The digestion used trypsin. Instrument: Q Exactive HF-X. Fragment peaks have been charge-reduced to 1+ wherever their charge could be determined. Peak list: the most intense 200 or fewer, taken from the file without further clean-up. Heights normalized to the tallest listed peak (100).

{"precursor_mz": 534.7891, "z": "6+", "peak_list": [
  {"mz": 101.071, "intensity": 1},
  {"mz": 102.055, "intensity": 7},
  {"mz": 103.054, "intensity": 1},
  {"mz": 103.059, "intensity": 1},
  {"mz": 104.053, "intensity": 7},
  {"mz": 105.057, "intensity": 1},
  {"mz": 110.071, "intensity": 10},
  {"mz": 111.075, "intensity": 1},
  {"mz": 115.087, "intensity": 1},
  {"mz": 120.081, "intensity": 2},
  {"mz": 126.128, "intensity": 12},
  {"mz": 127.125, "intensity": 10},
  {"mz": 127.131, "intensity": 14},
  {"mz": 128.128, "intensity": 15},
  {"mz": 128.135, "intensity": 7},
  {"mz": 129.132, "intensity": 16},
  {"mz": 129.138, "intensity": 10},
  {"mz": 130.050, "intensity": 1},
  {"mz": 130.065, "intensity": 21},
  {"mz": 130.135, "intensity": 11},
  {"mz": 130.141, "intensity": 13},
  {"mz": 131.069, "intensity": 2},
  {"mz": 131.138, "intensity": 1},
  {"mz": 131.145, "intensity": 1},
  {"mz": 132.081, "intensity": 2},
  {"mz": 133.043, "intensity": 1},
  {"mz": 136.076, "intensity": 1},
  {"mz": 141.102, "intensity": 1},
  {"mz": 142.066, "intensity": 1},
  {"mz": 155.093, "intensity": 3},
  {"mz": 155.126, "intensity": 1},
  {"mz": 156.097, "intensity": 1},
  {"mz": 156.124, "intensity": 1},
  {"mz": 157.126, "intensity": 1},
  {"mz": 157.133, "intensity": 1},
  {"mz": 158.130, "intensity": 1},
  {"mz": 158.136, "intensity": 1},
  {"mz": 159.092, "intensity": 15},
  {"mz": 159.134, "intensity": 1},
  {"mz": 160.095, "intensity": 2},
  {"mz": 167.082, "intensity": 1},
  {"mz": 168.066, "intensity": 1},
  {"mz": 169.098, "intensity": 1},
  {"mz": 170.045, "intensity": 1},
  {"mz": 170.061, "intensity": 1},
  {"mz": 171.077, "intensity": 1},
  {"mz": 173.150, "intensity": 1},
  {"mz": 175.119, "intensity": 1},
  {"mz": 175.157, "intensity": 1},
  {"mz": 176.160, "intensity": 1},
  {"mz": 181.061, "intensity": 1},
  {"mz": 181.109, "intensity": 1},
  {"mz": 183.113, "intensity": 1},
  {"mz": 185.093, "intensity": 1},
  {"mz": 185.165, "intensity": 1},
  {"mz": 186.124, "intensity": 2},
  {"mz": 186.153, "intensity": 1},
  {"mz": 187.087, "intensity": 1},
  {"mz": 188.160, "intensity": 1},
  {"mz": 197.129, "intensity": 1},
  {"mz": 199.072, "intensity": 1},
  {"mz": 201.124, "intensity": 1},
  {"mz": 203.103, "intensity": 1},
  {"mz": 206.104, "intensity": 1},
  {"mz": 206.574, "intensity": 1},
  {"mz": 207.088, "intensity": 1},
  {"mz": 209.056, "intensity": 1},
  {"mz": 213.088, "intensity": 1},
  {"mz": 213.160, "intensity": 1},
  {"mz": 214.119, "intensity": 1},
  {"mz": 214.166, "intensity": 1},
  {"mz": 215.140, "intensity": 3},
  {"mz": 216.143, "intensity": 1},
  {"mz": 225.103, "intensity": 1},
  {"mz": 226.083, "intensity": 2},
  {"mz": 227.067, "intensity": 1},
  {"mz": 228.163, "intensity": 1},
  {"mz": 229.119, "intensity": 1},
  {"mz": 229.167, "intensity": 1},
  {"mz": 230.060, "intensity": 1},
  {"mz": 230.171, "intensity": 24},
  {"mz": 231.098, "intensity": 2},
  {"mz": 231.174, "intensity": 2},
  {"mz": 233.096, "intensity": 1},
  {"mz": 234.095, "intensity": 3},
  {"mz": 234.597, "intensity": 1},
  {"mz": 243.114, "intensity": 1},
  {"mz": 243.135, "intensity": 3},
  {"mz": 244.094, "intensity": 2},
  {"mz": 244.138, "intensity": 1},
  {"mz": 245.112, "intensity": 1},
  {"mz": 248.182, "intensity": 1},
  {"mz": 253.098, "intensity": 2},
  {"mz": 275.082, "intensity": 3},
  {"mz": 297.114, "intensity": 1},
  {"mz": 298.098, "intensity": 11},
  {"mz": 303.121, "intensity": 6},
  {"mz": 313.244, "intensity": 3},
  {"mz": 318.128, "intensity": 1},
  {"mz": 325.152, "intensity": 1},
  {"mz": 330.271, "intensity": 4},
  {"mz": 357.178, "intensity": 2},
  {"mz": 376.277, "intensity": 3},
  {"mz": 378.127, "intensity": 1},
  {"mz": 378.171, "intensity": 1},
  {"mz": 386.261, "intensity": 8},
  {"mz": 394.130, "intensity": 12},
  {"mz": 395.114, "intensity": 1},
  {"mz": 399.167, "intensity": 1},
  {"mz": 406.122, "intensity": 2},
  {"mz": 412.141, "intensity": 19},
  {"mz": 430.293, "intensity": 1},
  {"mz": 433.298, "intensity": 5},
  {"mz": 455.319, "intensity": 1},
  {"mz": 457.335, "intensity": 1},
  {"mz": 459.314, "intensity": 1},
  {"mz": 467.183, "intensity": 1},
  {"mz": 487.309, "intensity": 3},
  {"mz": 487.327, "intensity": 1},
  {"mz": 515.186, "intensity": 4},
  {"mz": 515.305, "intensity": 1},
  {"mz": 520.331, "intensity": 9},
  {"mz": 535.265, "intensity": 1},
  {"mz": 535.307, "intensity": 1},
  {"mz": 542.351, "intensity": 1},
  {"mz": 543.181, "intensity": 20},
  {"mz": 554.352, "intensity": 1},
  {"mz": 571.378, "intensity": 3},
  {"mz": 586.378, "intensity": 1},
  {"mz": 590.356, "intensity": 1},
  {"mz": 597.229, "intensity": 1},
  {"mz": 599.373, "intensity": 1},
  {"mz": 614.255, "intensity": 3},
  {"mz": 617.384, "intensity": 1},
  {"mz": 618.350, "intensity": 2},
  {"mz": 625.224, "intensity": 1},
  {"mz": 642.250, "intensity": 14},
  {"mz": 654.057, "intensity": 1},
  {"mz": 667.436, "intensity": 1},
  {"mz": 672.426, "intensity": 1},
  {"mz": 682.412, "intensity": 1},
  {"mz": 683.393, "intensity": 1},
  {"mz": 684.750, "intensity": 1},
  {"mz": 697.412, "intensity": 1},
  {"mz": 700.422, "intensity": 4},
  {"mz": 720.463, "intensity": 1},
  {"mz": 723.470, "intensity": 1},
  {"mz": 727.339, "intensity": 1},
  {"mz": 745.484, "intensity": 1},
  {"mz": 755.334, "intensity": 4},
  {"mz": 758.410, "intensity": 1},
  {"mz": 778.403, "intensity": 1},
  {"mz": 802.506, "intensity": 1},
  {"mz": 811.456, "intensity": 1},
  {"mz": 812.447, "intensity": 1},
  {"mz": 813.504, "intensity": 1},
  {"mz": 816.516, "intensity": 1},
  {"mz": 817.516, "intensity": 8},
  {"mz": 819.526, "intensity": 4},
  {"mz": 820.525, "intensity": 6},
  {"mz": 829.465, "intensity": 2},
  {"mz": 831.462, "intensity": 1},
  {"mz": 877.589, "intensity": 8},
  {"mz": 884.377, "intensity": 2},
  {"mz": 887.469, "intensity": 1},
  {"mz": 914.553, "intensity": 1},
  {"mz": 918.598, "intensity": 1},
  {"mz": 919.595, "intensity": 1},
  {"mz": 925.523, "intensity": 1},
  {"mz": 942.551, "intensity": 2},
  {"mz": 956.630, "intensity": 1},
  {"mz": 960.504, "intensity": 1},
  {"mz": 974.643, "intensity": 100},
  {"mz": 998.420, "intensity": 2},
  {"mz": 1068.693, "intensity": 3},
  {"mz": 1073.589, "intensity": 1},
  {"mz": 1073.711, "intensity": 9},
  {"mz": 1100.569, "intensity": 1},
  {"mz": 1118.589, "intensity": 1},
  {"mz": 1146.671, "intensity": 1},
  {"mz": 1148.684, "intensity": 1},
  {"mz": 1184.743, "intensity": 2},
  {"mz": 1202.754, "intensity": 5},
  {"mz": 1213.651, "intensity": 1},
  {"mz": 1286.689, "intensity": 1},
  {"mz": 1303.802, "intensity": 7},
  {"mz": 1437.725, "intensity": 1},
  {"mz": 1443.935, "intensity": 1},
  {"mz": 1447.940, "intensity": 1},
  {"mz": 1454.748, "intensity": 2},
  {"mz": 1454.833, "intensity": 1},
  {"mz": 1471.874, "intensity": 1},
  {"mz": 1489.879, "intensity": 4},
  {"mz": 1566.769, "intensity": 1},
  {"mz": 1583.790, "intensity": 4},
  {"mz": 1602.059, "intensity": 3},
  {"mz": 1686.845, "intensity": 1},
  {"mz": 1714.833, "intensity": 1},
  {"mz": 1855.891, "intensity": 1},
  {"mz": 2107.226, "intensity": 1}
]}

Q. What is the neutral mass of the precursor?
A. 3202.691 Da, the result of (m/z minus 1.00728) times 6.

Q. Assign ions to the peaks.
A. 376.277 is y1+ +K[TMT6plex]; 433.298 is y2+ +G; 520.331 is y3+ +S; 877.589 is y4+ +K[TMT6plex]; 974.643 is y5+ +P; 1073.711 is y6+ +V; 1202.754 is y7+ +E; 1303.802 is y8+ +T; 1489.879 is y9+ +W; 2107.226 is y12+ +K[TMT6plex]EM; 298.098 is b2+ +HC[Carbamidomethyl]; 412.141 is b3+ +N; 206.574 is b3++; 543.181 is b4+ +M; 642.250 is b5+ +V; 755.334 is b6+ +L; 378.171 is b6++; 884.377 is b7+ +E; 998.420 is b8+ +N; 1454.748 is b10+ +VK[TMT6plex]; 1583.790 is b11+ +E; 1714.833 is b12+ +M; 430.293 is y4-H2O++; 956.630 is y5-H2O+; 1184.743 is y7-H2O+; 1471.874 is y9-H2O+; 394.130 is b3-H2O+; 395.114 is b3-NH3+; 625.224 is b5-NH3+; 1437.725 is b10-NH3+; 1566.769 is b11-NH3+; 515.186 is a4+; 614.255 is a5+; 727.339 is a6+; 1686.845 is a12+; 185.165 is VL-CO internal; 186.124 is NV-CO internal; 197.129 is VP internal; 201.124 is EV-CO internal; 203.103 is TE-CO internal; 213.088 is TE-H2O internal; 213.160 is VL internal; 214.119 is NV internal; 215.140 is LE-CO internal; 226.083 is EN-H2O internal; 229.119 is EV internal; 231.098 is TE internal; 243.135 is LE internal; 244.094 is EN internal; 275.082 is C[Carbamidomethyl]N internal; 318.128 is MW internal; 357.178 is LEN internal; 406.122 is C[Carbamidomethyl]NM internal; 455.319 is PK[TMT6plex] internal; 457.335 is VK[TMT6plex] internal; 459.314 is K[TMT6plex]E-CO internal; 487.309 is K[TMT6plex]E internal; 542.351 is PK[TMT6plex]S internal; 571.378 is NVK[TMT6plex] internal; 586.378 is VK[TMT6plex]E internal; 599.373 is PK[TMT6plex]SG internal; 618.350 is K[TMT6plex]EM internal; 700.422 is ENVK[TMT6plex] internal; 102.055 is imm E; 104.053 is imm M; 110.071 is imm H; 133.043 is imm C(cam); 159.092 is imm W; 230.171 is intact tag; 126.128 is tag reporter; 127.125 is tag reporter; 127.131 is tag reporter; 128.128 is tag reporter; 128.135 is tag reporter; 129.132 is tag reporter; 129.138 is tag reporter; 130.135 is tag reporter; 130.141 is tag reporter; 131.138 is tag reporter; 131.145 is tag reporter; 103.059 is imm E isotope; 105.057 is imm M isotope; 111.075 is imm H isotope; 160.095 is imm W isotope; 216.143 is LE-CO internal isotope; 231.174 is intact tag isotope; 244.138 is LE internal isotope

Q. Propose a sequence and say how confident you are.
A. HC[Carbamidomethyl]NMVLENVK[TMT6plex]EMWTEVPK[TMT6plex]SGK[TMT6plex]
Chance of being right: 0.99
Close rivals: n/a

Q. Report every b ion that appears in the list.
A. b2, b3, b4, b5, b6, b7, b8, b10, b11 and b12.